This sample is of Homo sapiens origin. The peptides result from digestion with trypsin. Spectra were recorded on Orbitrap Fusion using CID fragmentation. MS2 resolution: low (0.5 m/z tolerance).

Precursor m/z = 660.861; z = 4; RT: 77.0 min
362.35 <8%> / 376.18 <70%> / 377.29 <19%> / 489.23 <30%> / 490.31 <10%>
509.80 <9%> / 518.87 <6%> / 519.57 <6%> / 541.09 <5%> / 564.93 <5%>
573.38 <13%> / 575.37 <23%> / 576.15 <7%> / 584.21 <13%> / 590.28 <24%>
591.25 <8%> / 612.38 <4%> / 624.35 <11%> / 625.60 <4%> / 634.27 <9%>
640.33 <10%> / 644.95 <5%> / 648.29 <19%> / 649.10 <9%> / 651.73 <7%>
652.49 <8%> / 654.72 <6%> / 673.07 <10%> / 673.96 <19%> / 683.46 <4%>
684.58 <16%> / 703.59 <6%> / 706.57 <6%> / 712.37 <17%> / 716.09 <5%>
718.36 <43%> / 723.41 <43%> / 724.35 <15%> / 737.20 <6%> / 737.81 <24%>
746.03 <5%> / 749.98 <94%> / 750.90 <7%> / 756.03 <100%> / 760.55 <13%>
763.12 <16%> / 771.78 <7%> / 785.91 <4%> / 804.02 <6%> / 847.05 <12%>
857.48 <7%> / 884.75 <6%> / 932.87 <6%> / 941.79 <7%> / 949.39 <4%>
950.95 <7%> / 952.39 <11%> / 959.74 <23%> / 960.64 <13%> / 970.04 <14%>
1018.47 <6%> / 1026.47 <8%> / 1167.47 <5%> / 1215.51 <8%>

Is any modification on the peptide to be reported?
Yes; a TMT 6/10/11-plex tag on the N-terminus, carbamidomethylation on C3 and a TMT 6/10/11-plex tag on K19.

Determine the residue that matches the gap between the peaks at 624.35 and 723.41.
The gap amounts to 99.06; the matching residue is valine (V) at residue mass 99.07.

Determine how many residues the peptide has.
Residues: 19.

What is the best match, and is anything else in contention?
1) [TMT6plex]-FSC[Carbamidomethyl]VPESMQPFDLLGITIK[TMT6plex] [99%]

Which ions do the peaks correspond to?
y1 (376.18), y2 (489.23), y4 (703.59), y5 (760.55), y11^2 (737.81), y15^2 (959.74), b3 (624.35), b4 (723.41), b6 (949.39), b8 (1167.47), b9^2 (648.29), y3-NH3 (573.38), b7-H2O (1018.47), y2 isotope (490.31), b4 isotope (724.35)

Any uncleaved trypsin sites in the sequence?
Count: 0.

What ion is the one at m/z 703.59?
Identity of m/z 703.59: y4 - the last 4 residues (ITIK), charge 1+.

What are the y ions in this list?
y1, y2, y4, y5, y11 and y15.

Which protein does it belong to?
Multivesicular body subunit 12B (MVB12B, Q9H7P6), residues 265 to 283.